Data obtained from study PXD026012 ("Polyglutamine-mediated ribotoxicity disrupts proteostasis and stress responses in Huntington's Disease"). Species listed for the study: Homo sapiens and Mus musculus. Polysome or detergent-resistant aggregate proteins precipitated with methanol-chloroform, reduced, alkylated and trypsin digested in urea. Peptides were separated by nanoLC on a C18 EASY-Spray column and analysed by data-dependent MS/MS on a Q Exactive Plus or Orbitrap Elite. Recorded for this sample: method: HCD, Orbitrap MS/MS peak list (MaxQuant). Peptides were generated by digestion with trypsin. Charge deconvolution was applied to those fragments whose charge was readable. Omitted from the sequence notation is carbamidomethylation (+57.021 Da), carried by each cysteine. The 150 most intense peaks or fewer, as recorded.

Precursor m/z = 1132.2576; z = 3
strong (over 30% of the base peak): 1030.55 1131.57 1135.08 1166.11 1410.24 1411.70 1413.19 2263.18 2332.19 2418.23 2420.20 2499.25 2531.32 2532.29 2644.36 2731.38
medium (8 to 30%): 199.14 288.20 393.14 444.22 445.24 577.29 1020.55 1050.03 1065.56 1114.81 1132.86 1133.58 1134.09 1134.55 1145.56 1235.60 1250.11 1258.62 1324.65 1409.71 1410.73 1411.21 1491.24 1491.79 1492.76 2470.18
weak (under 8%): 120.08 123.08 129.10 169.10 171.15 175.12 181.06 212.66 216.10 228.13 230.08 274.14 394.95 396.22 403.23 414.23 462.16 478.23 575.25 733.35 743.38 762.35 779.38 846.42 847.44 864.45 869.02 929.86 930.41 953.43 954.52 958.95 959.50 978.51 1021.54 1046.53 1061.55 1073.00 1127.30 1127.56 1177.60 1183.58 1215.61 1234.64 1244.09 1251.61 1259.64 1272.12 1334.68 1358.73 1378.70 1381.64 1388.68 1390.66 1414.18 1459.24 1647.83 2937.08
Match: VVSQYSSLLSPMSVNAVM[Oxidation]KVIDPATATSVDLR - tentative, 60% or VVSQYSSLLSPM[Oxidation]SVNAVMKVIDPATATSVDLR - doubtful, 30%
Positional isomers that this scan does not fully resolve.
Marked peaks for the leading candidate:
171.15,a2
175.12,y1
199.14,b2
274.14,internal TAT
288.20,y2
396.22,b4-H2O
403.23,y3
414.23,b4
577.29,b5
733.35,b7-H2O
846.42,b8-H2O
864.45,b8
1030.55,y10
1127.56,y11-H2O
1145.56,y11
1166.11,y22++
2418.23,y23
2531.32,y24